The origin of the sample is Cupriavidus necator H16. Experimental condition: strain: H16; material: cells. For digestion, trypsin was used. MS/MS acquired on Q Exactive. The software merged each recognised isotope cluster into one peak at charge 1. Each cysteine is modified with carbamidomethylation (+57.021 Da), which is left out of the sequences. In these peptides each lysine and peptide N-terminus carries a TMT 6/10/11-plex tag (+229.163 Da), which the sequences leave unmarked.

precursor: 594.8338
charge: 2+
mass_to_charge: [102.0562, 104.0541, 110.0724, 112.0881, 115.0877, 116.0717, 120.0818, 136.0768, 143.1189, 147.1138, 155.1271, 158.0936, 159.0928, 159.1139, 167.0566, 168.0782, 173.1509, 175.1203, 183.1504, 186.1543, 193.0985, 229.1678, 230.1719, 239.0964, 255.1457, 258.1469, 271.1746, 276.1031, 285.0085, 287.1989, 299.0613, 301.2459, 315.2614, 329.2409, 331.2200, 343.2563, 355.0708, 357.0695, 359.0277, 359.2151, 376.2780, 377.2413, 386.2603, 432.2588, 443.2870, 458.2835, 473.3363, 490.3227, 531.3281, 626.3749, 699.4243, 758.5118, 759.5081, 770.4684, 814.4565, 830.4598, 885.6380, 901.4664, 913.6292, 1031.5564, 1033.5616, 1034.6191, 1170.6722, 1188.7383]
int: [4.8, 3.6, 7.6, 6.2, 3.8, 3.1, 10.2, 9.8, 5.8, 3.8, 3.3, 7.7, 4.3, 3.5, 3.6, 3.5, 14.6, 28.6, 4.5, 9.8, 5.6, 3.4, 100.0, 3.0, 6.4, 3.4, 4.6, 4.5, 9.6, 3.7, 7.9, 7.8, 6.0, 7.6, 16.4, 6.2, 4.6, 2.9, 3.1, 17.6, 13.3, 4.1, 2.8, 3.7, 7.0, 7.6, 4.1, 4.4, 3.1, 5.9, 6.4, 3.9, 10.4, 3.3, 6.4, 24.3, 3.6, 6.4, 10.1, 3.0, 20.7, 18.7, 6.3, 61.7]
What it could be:
* EPIGMSGIR (confidence 0.98)
Modified residues: only the fixed ones | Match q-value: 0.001 | Protein match: Cell division protein FtsA (ftsA, Q0K6M8) | Taxon: Cupriavidus necator
Annotation:
ion	m/z
y1 +R	175.12
y4 +SGI	432.26
y8	830.46
b1 +E	359.22
b4 +PIG	626.37
b7 +MSG	901.47
y1-17	158.09
y2-17	271.17
a1	331.22
imm(E)	102.06
imm(M)	104.05
imm(R-17)	112.09
intact tag	230.17